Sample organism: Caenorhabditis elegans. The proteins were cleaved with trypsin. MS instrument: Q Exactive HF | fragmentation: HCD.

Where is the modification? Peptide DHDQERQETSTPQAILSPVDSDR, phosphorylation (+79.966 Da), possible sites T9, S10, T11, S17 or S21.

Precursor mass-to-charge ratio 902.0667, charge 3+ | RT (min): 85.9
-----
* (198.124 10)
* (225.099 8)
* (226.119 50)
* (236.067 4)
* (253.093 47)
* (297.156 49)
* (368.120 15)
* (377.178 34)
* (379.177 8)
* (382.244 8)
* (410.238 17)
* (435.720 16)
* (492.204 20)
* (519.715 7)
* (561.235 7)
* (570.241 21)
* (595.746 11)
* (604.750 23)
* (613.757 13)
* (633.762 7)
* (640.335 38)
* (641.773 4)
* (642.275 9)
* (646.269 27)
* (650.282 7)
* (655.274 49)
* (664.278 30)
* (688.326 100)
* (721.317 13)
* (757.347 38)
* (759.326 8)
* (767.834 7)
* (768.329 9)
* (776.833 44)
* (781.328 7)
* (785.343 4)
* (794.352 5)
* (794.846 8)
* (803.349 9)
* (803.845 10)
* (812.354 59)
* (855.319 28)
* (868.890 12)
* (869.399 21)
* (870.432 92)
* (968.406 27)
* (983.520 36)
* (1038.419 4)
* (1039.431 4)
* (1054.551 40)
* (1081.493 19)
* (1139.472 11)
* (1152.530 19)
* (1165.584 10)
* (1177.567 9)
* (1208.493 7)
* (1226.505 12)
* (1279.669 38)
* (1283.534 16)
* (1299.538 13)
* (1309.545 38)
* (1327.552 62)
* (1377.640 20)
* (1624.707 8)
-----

S17 bears the modification, and the peptide is DHDQERQETSTPQAILS(+79.97)PVDSDR. The modification must be on S17, not on S21, to fit y3 at 377.178, y4 at 492.204 and y6 at 688.326. A fit to b13^2 at 776.833, b14^2 at 812.354 and b11 at 1327.552 is obtained with S17 and not with T11. Placement on S17 fits b13^2 at 776.833, b14^2 at 812.354 and b11 at 1327.552; placement on S10 does not.

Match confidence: 99%
Assigned peaks:
* 377.178 = y3 +SDR
* 492.204 = y4 +D
* 688.326 = y6 +PV
* 855.319 = y7 +S(+79.97)
* 968.406 = y8 +L
* 1081.493 = y9 +I
* 1152.530 = y10 +A
* 1377.640 = y12 +PQ
* 253.093 = b2 +DH
* 368.120 = b3 +D
* 781.328 = b6 +QER
* 1038.419 = b8 +QE
* 519.715 = b8^2
* 1139.472 = b9 +T
* 570.241 = b9^2
* 1226.505 = b10 +S
* 613.757 = b10^2
* 1327.552 = b11 +T
* 664.278 = b11^2
* 776.833 = b13^2 +PQ
* 812.354 = b14^2 +A
* 868.890 = b15^2 +I
* 757.347 = y7-H3PO4
* 379.177 = y7-H3PO4^2
* 870.432 = y8-H3PO4
* 435.720 = y8-H3PO4^2
* 983.520 = y9-H3PO4
* 1054.551 = y10-H3PO4
* 1279.669 = y12-H3PO4
* 640.335 = y12-H3PO4^2
* 1177.567 = y21-H3PO4^2
* 561.235 = b9-H2O^2
* 1208.493 = b10-H2O
* 604.750 = b10-H2O^2
* 1309.545 = b11-H2O
* 655.274 = b11-H2O^2
* 767.834 = b13-H2O^2
* 768.329 = b13-NH3^2
* 803.349 = b14-H2O^2
* 803.845 = b14-NH3^2
* 225.099 = a2
* 869.399 = prec-H3PO4^3
* 198.124 = int(PQ-CO)
* 226.119 = int(PQ)
* 297.156 = int(PQA)
* 410.238 = int(PQAI)
* 1039.431 = b8 iso1